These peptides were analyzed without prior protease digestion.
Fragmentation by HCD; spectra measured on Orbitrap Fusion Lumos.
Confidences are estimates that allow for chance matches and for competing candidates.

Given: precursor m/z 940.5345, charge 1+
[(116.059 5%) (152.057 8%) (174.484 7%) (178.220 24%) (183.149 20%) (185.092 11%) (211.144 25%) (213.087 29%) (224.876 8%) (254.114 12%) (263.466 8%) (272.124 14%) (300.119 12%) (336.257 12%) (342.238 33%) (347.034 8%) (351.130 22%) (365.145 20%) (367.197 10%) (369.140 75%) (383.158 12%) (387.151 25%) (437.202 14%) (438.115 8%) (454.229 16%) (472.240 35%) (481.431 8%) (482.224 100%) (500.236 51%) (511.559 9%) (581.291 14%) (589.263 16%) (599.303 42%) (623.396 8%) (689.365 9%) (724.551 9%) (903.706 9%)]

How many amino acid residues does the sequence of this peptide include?
A total of 9 residues.

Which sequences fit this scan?
1. DPSSIVPLI - 0.99

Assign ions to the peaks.
  482.224 b(5)-H2O
  369.140 b(4)-H2O
  500.236 b(5)
  599.303 b(6)
  472.240 a(5)
  342.238 y(3)
  213.087 b(2)
  211.144 int. PL
  387.151 b(4)
  183.149 int. PL-CO
  581.291 b(6)-H2O
  272.124 a(3)
  300.119 b(3)
  185.092 a(2)

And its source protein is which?
NEDD8-activating enzyme E1 catalytic subunit (UBA3, Q8TBC4), residues 191 to 199.